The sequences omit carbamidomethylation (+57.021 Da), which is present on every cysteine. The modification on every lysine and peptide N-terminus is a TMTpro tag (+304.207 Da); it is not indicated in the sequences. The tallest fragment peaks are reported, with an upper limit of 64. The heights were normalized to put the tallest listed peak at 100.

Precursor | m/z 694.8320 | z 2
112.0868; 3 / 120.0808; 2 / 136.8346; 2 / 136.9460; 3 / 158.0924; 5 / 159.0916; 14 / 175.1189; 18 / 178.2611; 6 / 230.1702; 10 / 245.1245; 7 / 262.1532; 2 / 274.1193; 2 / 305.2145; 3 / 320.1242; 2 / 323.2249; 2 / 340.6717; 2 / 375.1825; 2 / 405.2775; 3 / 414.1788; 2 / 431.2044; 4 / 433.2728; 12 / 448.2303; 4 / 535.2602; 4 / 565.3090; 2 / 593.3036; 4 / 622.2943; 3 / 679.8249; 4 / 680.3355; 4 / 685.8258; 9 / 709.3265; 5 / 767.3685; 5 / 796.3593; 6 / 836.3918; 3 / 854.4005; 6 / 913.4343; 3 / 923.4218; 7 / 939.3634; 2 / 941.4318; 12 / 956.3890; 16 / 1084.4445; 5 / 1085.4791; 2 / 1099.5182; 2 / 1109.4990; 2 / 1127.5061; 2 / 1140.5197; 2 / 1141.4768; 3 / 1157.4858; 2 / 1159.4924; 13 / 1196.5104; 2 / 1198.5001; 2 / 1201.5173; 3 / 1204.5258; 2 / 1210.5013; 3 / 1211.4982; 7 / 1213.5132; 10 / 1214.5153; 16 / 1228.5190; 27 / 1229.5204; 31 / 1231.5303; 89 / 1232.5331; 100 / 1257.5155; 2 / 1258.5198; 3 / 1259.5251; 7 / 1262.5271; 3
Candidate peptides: {"QCSSSSWSR": "99%"}
Mods: only the fixed ones
Molecular formula: C50[13C]7H90N16[15N]2O20S
Theoretical neutral mass: 1387.6475 Da
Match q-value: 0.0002
Species: Mus musculus
Peak labels: 175.1189 [y1], 262.1532 [y2], 448.2303 [y3], 535.2602 [y4], 622.2943 [y5], 709.3265 [y6], 796.3593 [y7], 956.3890 [y8], 433.2728 [b1], 593.3036 [b2], 680.3355 [b3], 767.3685 [b4], 854.4005 [b5], 941.4318 [b6], 1127.5061 [b7], 158.0924 [y1-NH3], 245.1245 [y2-NH3], 431.2044 [y3-NH3], 939.3634 [y8-NH3], 836.3918 [b5-H2O], 923.4218 [b6-H2O], 1109.4990 [b7-H2O], 405.2775 [a1], 565.3090 [a2], 913.4343 [a6], 1099.5182 [a7], 685.8258 [precursor-H2O++], 112.0868 [R-NH3 immonium], 159.0916 [W immonium], 305.2145 [whole tag]

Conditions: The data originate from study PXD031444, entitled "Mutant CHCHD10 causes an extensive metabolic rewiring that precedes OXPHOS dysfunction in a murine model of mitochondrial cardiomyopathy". The origin of the sample is Mus musculus. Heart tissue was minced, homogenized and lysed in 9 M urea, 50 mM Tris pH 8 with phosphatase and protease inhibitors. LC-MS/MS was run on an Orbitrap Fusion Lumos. The sample: material: heart. The digest was prepared with trypsin. How were the spectra acquired? On Orbitrap Fusion Lumos, using HCD.